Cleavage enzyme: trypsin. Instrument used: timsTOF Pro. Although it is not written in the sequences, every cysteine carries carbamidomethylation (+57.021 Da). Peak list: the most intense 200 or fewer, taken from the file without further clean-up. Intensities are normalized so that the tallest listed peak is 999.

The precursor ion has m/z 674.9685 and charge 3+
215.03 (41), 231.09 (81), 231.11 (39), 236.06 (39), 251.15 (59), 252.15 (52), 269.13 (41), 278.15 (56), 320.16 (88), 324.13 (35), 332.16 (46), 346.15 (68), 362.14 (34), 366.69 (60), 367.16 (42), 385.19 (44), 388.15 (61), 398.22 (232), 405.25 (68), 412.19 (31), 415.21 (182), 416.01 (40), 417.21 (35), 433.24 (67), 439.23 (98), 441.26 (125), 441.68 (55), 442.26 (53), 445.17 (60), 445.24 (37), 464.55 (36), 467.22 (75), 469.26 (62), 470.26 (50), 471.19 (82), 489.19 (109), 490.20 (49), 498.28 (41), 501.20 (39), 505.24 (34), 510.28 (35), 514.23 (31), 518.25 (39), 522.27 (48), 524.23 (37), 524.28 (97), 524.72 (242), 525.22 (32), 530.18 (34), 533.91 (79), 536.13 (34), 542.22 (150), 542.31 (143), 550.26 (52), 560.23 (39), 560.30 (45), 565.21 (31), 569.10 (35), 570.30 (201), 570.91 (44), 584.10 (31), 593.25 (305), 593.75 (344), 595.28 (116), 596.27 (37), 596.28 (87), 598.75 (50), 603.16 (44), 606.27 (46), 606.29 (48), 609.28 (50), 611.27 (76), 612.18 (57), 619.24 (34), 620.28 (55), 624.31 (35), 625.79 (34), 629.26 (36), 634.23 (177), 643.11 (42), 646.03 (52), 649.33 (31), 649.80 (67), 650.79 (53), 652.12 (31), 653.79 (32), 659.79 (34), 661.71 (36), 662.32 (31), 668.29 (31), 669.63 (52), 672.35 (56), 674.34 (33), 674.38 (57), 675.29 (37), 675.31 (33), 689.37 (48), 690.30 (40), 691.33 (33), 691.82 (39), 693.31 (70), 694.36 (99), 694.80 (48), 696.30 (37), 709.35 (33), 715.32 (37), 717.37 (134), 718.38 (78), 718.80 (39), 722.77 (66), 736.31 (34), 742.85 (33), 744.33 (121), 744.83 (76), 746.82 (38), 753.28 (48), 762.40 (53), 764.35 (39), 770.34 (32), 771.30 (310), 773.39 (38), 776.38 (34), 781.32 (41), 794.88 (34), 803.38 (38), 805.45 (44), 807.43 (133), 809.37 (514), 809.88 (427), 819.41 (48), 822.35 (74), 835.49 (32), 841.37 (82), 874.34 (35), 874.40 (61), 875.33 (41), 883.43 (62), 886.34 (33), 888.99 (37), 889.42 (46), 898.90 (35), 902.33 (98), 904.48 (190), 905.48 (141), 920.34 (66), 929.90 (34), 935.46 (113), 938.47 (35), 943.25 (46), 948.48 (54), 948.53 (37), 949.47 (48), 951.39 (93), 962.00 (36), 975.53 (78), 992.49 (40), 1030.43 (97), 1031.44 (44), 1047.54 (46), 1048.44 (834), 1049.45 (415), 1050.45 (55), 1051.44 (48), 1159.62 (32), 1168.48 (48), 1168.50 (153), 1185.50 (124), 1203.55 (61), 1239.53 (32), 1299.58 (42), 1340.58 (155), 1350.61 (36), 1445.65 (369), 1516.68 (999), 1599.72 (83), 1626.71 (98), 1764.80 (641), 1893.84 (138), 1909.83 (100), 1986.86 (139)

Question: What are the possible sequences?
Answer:
1. EEFTAFLHPEEYDHMK: high, 99%

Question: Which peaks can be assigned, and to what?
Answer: a2 231.09; LH internal 251.15; y2 278.15; FTA internal 320.16; b3-H2O 388.15; y3 415.21; AFLH internal 469.26; b4-H2O 489.19; b4-H2O+i 490.20; y8^2 524.72; y8^2+i 525.22; b5-H2O 560.23; y9^2 593.25; y9^2+i 593.75; PEEYD internal 634.23; y10^2 649.80; y5 693.31; PEEYDH internal 771.30; y13^2 809.37; y13^2+i 809.88; y6 822.35; y14-NH3^2 874.40; b15-H2O^2 929.90; y7 951.39; y8-H2O 1030.43; y8-H2O+i 1031.44; y8 1048.44; y8+i 1049.45; y8+2i 1050.45; y9-NH3 1168.48; y9 1185.50; y11 1445.65; y12 1516.68; y13-H2O 1599.72; y14 1764.80; y15 1893.84

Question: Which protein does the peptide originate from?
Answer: Calumenin-A (calua, B5X186, Salmo salar), residues 174 to 189; the same sequence is also encoded elsewhere (other genes: 14).